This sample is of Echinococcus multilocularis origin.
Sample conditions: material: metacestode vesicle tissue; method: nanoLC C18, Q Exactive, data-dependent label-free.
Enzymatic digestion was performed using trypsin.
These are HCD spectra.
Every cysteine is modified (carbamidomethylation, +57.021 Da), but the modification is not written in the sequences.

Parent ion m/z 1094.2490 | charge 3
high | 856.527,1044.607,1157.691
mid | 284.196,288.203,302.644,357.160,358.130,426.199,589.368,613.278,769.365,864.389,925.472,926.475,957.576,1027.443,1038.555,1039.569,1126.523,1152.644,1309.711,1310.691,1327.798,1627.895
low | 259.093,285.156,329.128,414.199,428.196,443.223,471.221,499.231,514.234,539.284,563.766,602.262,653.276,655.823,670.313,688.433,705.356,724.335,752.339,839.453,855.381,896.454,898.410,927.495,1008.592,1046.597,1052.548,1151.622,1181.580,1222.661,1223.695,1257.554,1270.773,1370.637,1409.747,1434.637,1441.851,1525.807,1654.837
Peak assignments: 259.093 (EE internal), 284.196 (b3), 285.156 (NGI internal), 288.203 (y2), 357.160 (PVC internal), 414.199 (IGEN internal), 428.196 (PVCA internal), 499.231 (PVCAA internal), 589.368 (y5), 613.278 (PVCAAN internal), 688.433 (y6), 856.527 (y8), 896.454 (b9), 957.576 (y9), 1044.607 (y10), 1052.548 (b11), 1157.691 (y11), 1270.773 (y12), 1327.798 (y13), 1441.851 (y14), 1627.895 (y16)
Match: AIVPVCAANGVEEVMIGENGILSTPAVSTIIR (very likely)
Modifications: only the fixed ones | Chemical formula: C142H242N38O46S2 | Calculated mass: 3279.7207 Da | Precursor mass error: +1.4 ppm | Bonds covered: 14 of 31 | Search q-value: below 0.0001 | Protein's organism: Echinococcus multilocularis | Measured neutral mass: 3279.725 Da | Order taken from the database: A1-V3, P4-N9, G10-V11, E12-I16, G17-E18, P25-A26, S28-I30, I31-R32